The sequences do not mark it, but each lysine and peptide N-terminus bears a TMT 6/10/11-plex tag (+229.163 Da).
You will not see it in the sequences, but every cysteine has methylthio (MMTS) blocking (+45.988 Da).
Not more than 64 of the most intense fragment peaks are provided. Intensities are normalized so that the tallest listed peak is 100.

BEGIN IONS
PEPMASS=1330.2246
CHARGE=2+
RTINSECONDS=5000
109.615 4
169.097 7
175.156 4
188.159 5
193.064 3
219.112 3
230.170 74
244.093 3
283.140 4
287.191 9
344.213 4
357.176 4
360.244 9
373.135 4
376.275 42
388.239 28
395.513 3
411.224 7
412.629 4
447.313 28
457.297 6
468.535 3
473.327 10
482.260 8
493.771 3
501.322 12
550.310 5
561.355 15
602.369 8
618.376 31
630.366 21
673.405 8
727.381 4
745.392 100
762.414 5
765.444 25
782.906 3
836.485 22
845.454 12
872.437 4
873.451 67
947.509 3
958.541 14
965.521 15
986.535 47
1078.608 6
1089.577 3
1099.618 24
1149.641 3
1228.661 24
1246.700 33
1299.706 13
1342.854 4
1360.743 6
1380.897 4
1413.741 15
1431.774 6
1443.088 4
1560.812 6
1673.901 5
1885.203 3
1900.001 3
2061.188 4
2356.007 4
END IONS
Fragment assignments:
- y1 +K, 376.28
- y2 +A, 447.31
- y3 +N, 561.36
- y4 +G, 618.38
- y5 +F, 765.44
- y6 +A, 836.49
- y7 +E, 965.52
- y8 +L, 1078.61
- y9 +A, 1149.64
- y10 +P, 1246.70
- y11 +N, 1360.74
- y12 +A, 1431.77
- y13 +Q(deam), 1560.81
- y14 +I, 1673.90
- b1 +G, 287.19
- b2 +T, 388.24
- b3 +L, 501.32
- b4 +E, 630.37
- b5 +D, 745.39
- b6 +Q, 873.45
- b7 +I, 986.54
- b8 +I, 1099.62
- b9 +Q(deam), 1228.66
- b10 +A, 1299.71
- b11 +N, 1413.74
- y7-H2O, 947.51
- b5-H2O, 727.38
- a2, 360.24
- a3, 473.33
- a4, 602.37
- a6, 845.45
- a7, 958.54
- internal PA, 169.10
- internal AF, 219.11
- internal DQ, 244.09
- internal ANP, 283.14
- internal DQI, 357.18
- internal EDQ, 373.14
- internal PALE, 411.22
- internal PALEA, 482.26
- whole tag, 230.17
Peptide call: GTLEDQIIQ(deam)ANPALEAFGNAK, probability 0.99
Modified residues: deamidation on Q9
Theoretical neutral mass: 2658.4270 Da
Error: +2.9 ppm
Intensity explained: 89%
Bond coverage: 20 of 20
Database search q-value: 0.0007
Taxon: Oryctolagus cuniculus
Order not fixed by the main ion series: none

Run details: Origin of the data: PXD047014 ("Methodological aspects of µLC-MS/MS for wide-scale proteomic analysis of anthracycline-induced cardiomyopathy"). The sample was prepared from Oryctolagus cuniculus. The sample: strain: New Zealand White; material: left ventricular myocardium; tmt channels: daunorubicin-treated and saline control, 3 animals each. The peptides come from proteins digested with trypsin. The peptide ions were fragmented by HCD; the mass spectrometer was Q Exactive.